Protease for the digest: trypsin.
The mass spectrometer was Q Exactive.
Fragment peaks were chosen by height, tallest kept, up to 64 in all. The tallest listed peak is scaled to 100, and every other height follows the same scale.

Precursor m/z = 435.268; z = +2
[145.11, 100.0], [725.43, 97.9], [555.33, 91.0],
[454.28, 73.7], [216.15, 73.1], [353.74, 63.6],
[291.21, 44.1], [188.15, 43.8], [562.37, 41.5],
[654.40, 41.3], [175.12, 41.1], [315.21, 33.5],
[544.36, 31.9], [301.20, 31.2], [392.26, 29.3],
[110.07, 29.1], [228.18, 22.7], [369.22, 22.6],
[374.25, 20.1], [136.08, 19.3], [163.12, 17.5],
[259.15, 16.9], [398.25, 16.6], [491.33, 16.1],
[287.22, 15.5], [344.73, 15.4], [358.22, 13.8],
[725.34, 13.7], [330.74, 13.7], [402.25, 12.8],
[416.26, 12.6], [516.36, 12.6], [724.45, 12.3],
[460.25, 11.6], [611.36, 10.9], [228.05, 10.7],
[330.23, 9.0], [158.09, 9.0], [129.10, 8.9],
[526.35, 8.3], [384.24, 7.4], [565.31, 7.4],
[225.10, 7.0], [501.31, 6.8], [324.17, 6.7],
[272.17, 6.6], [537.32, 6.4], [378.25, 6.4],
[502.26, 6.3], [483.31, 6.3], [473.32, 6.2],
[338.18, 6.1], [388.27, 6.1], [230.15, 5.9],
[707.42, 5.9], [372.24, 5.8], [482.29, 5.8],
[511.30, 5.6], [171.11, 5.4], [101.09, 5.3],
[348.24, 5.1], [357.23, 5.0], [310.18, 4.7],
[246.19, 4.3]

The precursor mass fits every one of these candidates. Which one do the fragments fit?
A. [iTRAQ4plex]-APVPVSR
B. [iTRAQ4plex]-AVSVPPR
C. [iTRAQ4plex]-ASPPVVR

Choice B, [iTRAQ4plex]-AVSVPPR. Counting the matched b and y ions gives 3 for A, 9 for B and 3 for C.

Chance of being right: 99%
Fragment assignments:
| m/z | ion |
|---|---|
| 175.12 | y1+ |
| 272.17 | y2+ |
| 369.22 | y3+ |
| 555.33 | y5+ |
| 654.40 | y6+ |
| 216.15 | b1+ |
| 315.21 | b2+ |
| 402.25 | b3+ |
| 501.31 | b4+ |
| 158.09 | y1-NH3+ |
| 537.32 | y5-H2O+ |
| 384.24 | b3-H2O+ |
| 483.31 | b4-H2O+ |
| 188.15 | a1+ |
| 287.22 | a2+ |
| 374.25 | a3+ |
| 473.32 | a4+ |
| 145.11 | intact tag |